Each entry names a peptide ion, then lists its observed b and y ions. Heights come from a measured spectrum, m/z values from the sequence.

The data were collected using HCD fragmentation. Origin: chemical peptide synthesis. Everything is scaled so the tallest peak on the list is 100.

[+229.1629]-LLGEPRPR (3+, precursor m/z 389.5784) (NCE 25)
175.119 2 y1
263.166 100 y4(2+)
272.172 3 y2
343.254 4 b1
412.741 2 y7(2+)
456.338 3 b2
513.360 7 b3
525.326 1 y4
642.402 37 b4

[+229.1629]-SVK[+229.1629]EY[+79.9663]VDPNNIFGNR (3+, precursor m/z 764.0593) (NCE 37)
175.119 12 y1
317.202 9 b1
346.183 5 y3
387.268 6 b3(2+)
416.271 6 b2
451.789 16 b4(2+)
466.241 2 y8(2+)
493.252 8 y4
573.304 10 b5(2+)
606.336 4 y5
622.838 8 b6(2+)
680.352 100 b7(2+)
720.379 4 y6
728.878 2 b8(2+)
785.900 4 b9(2+)
834.422 4 y7
842.921 7 b10(2+)
899.463 2 b11(2+)
931.474 91 y8
937.954 2 y13(2+)
987.488 2 y14(2+)
1046.501 4 y9
1058.529 3 b14(2+)
1145.570 2 y10
1359.696 1 b7

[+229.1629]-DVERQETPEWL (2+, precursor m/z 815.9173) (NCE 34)
132.102 5 y1
318.181 41 y2
345.197 63 b1
429.238 10 b5(2+)
444.266 20 b2
447.224 1 y3
493.759 50 b6(2+)
544.277 47 y4
573.308 28 b3
592.809 8 b8(2+)
643.822 43 y10(2+)
645.324 4 y5
657.330 100 b9(2+)
729.409 10 b4
750.370 19 b10(2+)
857.468 2 b5
986.510 11 b6
1058.526 5 y8
1087.558 8 b7
1187.569 3 y9
1286.638 18 y10
1313.653 11 b9

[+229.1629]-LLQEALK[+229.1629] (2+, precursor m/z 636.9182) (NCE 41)
343.254 100 b1
376.276 60 y1
456.338 48 b2
489.360 32 y2
560.397 39 y3
584.397 39 b3
689.440 28 y4
713.440 50 b4
784.477 34 b5
817.498 20 y5
897.561 12 b6
930.582 23 y6

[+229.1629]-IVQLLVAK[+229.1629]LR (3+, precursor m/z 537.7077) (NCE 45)
175.119 51 y1
288.203 8 y2
343.254 55 b1
358.753 3 y4(2+)
408.287 3 y5(2+)
442.323 58 b2
464.829 4 y6(2+)
521.371 5 y7(2+)
570.381 100 b3
585.400 12 y8(2+)
634.934 17 y9(2+)
645.461 5 y3
662.460 5 b8(2+)
683.465 49 b4
716.498 21 y4
796.549 22 b5
815.566 26 y5
895.618 8 b6
928.651 27 y6
966.655 5 b7
1041.735 20 y7
1169.793 16 y8
1268.862 8 y9

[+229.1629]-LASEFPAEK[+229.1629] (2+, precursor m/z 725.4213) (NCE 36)
343.254 76 b1
376.276 95 y1
414.291 43 b2
501.323 19 b3
505.318 27 y2
576.355 6 y3
630.366 73 b4
673.408 100 y4
777.434 52 b5
820.477 28 y5
945.524 5 b7
949.519 9 y6
1036.551 17 y7
1074.567 8 b8
1107.588 16 y8

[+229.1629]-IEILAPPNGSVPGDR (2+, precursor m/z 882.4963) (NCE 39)
175.119 42 y1
290.146 1 y2
343.254 38 b1
347.167 2 y3
444.220 36 y4
449.723 1 y9(2+)
472.297 100 b2
498.249 6 y10(2+)
543.289 5 y5
585.381 68 b3
630.321 2 y6
687.342 6 y7
698.465 71 b4
769.502 61 b5
801.385 2 y8
898.438 12 y9
995.490 70 y10
1066.528 27 y11
1179.612 23 y12
1221.704 2 b10
1292.696 14 y13
1320.772 2 b11
1421.738 15 y14
1589.874 3 b14

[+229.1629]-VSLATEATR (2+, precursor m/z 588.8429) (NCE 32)
175.119 77 y1
276.167 24 y2
329.239 51 b1
347.204 48 y3
416.271 24 b2
529.355 27 b3
600.392 31 b4
648.331 14 y6
701.440 21 b5
761.415 15 y7
830.482 68 b6
848.447 100 y8
901.519 44 b7
1002.567 29 b8

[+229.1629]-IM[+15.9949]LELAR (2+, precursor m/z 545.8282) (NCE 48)
175.119 100 y1
246.156 11 y2
343.254 36 b1
359.240 33 y3
488.283 8 y4
490.290 13 b2
601.367 10 y5
603.374 5 b3
732.416 6 b4

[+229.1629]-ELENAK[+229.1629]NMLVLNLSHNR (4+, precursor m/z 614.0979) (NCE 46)
175.119 29 y1
213.614 4 y3(2+)
257.130 3 y4(2+)
289.162 15 y2
359.213 52 b1
426.221 14 y3
427.236 2 y7(2+)
472.297 55 b2
513.253 31 y4
572.342 58 b6(2+)
601.339 45 b3
626.337 13 y5
629.364 100 b7(2+)
694.884 26 b8(2+)
715.382 35 b4
740.380 21 y6
786.419 16 b5
853.464 15 y7
914.524 2 b12(2+)
952.532 5 y8

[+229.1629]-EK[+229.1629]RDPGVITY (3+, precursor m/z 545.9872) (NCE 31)
182.081 42 y1
283.129 48 y2
359.213 2 b1
396.213 2 y3
436.790 3 b3(2+)
494.303 85 b4(2+)
542.829 2 b5(2+)
571.340 17 b6(2+)
620.874 100 b7(2+)
639.374 3 y9(2+)
649.356 14 y6
677.416 72 b8(2+)
727.940 24 b9(2+)
987.599 1 b4
1240.741 2 b7

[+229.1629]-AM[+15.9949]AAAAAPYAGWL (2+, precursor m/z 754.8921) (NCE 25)
318.181 13 y2
375.203 4 y3
446.240 4 y4
590.317 3 b4
661.354 7 b5
706.356 19 y6
732.391 21 b6
777.393 3 y7
803.428 100 b7
1063.544 10 b9
1134.582 12 b10
1191.603 41 b11

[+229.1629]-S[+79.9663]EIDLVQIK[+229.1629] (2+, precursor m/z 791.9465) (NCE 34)
376.276 100 y1
397.169 29 b1
489.360 48 y2
526.211 9 b2
617.418 59 y3
639.295 15 b3
716.487 32 y4
754.322 30 b4
829.571 48 y5
867.406 12 b5
944.598 19 y6
966.475 12 b6
1057.682 9 y7
1094.533 7 b7
1186.724 11 y8
1207.617 5 b8